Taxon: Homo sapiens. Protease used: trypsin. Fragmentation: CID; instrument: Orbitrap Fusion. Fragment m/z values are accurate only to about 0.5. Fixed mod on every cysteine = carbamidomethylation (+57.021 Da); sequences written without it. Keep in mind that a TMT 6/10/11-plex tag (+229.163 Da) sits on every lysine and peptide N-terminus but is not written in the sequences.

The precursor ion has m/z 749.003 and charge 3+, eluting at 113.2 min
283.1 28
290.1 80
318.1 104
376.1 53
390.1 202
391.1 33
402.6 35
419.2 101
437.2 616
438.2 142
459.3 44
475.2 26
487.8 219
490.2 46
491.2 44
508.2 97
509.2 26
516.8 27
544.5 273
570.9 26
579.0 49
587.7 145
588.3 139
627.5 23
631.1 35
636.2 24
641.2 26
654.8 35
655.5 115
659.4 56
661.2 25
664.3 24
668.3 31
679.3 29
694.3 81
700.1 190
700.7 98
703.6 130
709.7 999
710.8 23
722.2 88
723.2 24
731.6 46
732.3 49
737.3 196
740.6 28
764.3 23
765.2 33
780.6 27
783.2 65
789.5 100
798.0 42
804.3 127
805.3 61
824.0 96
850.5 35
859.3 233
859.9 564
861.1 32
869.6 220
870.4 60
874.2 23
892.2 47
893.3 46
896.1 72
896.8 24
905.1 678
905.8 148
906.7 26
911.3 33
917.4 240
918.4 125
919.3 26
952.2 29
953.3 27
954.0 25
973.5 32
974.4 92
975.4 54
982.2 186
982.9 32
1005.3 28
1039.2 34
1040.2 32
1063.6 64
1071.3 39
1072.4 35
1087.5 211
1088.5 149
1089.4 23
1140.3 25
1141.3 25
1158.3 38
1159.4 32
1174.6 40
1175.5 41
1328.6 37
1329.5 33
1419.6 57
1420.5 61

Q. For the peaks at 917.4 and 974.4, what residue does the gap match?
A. That is a gap of 57.0, so it matches glycine (G) (residue mass 57.0).

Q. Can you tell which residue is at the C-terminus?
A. Threonine [T].

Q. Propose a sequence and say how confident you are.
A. CPPGYIGLSCQDCAPGYT [0.99]

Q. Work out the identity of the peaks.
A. y2 283.1, b1 390.1, b1 M+1 391.1, y4-H2O 419.2, y4 437.2, y4 M+1 438.2, b7(2+) 487.8, y5-H2O 490.2, y5 508.2, y5 M+1 509.2, b8(2+) 544.5, b9(2+) 587.7, b4 641.2, y7-H2O 765.2, y7 783.2, b12(2+) 789.5, b5 804.3, b5 M+1 805.3, b13(2+) 869.6, b14(2+) 905.1, y8 911.3, b6 917.4, b6 M+1 918.4, b7 974.4, b7 M+1 975.4, b16(2+) 982.2, y9 1071.3, b8 1087.5, b8 M+1 1088.5, y10 1158.3, y10 M+1 1159.4, b9 1174.6, y12 1328.6, y12 M+1 1329.5

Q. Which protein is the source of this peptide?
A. Basement membrane-specific heparan sulfate proteoglycan core protein (HSPG2, P98160), residues 1532 to 1549.

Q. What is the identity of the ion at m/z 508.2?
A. The peak at m/z 508.2 is assigned to y5, which represents the last 5 residues (APGYT), charge 1+.